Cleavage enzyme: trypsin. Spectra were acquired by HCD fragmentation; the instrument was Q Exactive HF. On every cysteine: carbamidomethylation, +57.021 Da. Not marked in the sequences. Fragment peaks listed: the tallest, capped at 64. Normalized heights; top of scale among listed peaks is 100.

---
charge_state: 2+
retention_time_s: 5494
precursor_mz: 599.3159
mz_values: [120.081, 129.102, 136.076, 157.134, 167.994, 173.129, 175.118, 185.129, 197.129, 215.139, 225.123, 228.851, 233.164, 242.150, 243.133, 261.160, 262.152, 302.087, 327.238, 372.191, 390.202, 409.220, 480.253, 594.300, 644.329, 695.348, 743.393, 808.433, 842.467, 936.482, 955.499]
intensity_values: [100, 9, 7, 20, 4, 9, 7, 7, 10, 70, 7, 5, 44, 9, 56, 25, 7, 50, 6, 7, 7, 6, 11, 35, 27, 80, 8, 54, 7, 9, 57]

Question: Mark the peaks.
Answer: 175.12 y1 | 262.15 y2 | 409.22 y3 | 480.25 y4 | 594.30 y5 | 695.35 y6 | 808.43 y7 | 955.50 y8 | 243.13 b2 | 390.20 b3 | 936.48 b8 | 225.12 b2-H2O | 372.19 b3-H2O | 215.14 a2 | 233.16 int. LF-CO | 261.16 int. LF | 120.08 Imm-F

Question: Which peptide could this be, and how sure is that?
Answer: ELFLTNAFSR - 0.99

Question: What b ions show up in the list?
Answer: b2, b3 and b8.

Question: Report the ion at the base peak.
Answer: The peak at m/z 120.081 comes from Imm-F, that is, the immonium ion of phenylalanine.

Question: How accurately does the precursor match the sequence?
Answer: The calculated m/z comes out at 599.3168, for an error of -1.4 ppm.